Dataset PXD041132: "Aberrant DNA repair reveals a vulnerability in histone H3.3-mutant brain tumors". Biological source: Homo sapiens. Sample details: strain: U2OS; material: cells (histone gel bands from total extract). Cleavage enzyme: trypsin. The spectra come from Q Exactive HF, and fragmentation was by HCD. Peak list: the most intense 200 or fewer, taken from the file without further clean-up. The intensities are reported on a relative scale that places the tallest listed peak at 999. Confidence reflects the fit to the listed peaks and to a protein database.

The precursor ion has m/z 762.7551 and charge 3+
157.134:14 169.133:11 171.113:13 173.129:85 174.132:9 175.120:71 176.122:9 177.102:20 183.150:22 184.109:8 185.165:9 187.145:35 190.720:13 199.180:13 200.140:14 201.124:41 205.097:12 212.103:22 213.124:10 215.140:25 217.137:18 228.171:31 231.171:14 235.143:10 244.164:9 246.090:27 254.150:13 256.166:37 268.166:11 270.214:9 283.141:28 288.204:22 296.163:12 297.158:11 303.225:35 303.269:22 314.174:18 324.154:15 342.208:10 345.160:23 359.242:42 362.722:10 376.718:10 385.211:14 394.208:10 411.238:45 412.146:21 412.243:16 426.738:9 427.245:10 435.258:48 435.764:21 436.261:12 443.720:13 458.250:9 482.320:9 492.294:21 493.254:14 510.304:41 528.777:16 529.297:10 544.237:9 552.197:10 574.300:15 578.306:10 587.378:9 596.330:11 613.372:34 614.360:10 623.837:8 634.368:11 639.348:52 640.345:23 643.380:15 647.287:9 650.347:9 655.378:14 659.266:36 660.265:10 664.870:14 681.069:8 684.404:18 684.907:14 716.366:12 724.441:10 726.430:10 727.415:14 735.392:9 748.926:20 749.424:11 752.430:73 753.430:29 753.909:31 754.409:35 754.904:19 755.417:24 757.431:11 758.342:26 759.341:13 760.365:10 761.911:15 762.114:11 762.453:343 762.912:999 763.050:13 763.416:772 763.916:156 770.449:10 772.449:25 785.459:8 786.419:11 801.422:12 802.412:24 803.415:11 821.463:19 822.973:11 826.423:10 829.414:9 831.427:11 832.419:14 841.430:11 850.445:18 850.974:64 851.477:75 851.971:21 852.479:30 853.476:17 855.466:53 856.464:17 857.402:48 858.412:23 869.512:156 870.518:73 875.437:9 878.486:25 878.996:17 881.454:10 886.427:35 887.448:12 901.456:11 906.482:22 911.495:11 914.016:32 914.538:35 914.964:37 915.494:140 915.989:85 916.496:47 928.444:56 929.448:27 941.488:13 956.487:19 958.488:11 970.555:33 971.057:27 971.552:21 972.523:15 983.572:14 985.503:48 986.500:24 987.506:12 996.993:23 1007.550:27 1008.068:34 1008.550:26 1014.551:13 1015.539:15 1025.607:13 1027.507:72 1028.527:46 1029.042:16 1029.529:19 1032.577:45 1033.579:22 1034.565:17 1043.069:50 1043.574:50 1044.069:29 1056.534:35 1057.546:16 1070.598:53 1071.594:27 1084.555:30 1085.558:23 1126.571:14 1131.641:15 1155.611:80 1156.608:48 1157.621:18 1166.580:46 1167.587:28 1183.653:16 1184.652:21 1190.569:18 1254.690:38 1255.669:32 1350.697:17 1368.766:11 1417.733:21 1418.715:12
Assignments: y2 = 231.171; y5 = 587.378; y7 = 772.449; y8 = 869.512; y8++ = 435.258; y9 = 1032.577; y10 = 1131.641; b2 = 228.171; b8 = 886.427; b8++ = 443.720; b9 = 985.503; b9++ = 493.254; b10 = 1084.555; b11 = 1155.611; b11++ = 578.306; b12 = 1254.690; b13 = 1417.733; b16++ = 850.445; b19++ = 1028.527; y3-H2O = 342.208; y8-NH3++ = 426.738; y9-H2O = 1014.551; y9-NH3 = 1015.539; y11-H2O = 1184.652; y18-H2O++ = 972.523; b6-NH3++ = 296.163; b16-H2O++ = 841.430; int PNA = 283.141; int DVV = 314.174; int PPE = 324.154; int DVVA = 385.211; int PNAK = 411.238; int PNAKV = 510.304; int PPEGY = 544.237; int PNAKVE = 639.348; int PPEGYD = 659.266; int PNAK isotope = 412.243; y8++ isotope = 435.764; int PPEGYD isotope = 660.265; y8 isotope = 870.518; b9 isotope = 986.500; b9 2nd isotope = 987.506; y9 isotope = 1033.579; b10 isotope = 1085.558; b11 isotope = 1156.608; b11 2nd isotope = 1157.621
Rank 1: VKPPEGYDVVAVYPNAKVELV
How sure: 99%
Mods: none
Chemical formula: C107H168N24O31
Theoretical neutral mass: 2285.2307 Da
Mass error: +5.6 ppm
Bonds covered: 10 of 20
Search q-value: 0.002
Protein: PDZ and LIM domain protein 4 (PDLIM4, P50479)
Protein's organism: Homo sapiens
Precursor neutral mass: 2285.243 Da